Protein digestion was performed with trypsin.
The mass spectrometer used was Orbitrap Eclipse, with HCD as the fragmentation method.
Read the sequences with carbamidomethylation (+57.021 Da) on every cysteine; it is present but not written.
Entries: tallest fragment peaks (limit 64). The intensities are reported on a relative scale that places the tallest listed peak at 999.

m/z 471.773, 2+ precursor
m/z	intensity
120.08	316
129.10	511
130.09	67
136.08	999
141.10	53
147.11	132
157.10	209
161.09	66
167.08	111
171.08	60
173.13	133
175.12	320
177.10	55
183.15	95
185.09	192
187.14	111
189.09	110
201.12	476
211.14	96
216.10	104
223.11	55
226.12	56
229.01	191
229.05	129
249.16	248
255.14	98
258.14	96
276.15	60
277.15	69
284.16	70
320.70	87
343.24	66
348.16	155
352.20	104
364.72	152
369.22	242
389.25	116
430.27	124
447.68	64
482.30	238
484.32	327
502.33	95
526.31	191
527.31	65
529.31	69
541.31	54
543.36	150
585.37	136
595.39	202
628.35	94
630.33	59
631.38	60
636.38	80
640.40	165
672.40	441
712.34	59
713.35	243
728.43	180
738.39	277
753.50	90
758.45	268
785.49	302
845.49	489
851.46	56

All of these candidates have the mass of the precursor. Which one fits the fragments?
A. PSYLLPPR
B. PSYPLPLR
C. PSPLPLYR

Which one? A, PSYLLPPR. Count the b and y ions that match: 8 for A, 6 for B and 4 for C.

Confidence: 99%
Assigned peaks: 175.12 is y1, 369.22 is y3, 482.30 is y4, 595.39 is y5, 758.45 is y6, 845.49 is y7, 185.09 is b2, 348.16 is b3, 255.14 is y2-NH3, 352.20 is y3-NH3, 167.08 is b2-H2O, 157.10 is a2, 136.08 is immonium Y